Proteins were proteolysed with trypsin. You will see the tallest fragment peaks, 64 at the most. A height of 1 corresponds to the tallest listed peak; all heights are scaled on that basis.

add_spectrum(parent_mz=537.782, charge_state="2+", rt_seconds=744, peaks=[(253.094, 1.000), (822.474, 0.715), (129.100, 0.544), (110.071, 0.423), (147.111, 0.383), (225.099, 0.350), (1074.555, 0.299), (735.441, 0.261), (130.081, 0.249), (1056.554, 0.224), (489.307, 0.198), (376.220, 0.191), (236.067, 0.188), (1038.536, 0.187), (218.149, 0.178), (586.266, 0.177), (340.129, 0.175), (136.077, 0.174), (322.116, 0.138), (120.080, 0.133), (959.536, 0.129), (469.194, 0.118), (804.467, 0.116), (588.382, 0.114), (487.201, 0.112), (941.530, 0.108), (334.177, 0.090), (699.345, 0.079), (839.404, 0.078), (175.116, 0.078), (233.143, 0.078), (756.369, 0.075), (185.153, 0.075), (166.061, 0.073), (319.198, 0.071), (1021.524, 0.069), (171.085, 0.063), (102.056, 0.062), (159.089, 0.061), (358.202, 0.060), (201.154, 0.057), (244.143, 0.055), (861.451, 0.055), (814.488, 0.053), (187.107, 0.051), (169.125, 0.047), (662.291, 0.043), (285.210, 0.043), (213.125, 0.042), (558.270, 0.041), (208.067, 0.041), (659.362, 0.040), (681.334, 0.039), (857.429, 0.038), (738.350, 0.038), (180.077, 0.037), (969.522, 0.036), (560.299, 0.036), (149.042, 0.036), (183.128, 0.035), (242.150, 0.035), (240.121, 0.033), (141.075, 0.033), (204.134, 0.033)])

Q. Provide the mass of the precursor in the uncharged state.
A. By the relation M = (m/z − 1.00728) × 2, M is 1073.549 Da.

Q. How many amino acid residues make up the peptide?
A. Number of residues: 10.

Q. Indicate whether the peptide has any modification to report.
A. No, none to report.

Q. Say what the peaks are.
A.
  147.11 y1 +K
  218.15 y2 +A
  319.20 y3 +T
  376.22 y4 +G
  489.31 y5 +L
  588.38 y6 +V
  735.44 y7 +F
  822.47 y8 +S
  959.54 y9 +H
  253.09 b2 +DH
  340.13 b3 +S
  487.20 b4 +F
  586.27 b5 +V
  699.35 b6 +L
  756.37 b7 +G
  857.43 b8 +T
  358.20 y4-H2O
  804.47 y8-H2O
  941.53 y9-H2O
  322.12 b3-H2O
  681.33 b6-H2O
  738.35 b7-H2O
  839.40 b8-H2O
  225.10 a2
  558.27 a5
  1074.56 precursor
  334.18 int(SFV)
  110.07 immonium H
  120.08 immonium F

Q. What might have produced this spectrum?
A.
1) DHSFVLGTAK | 99%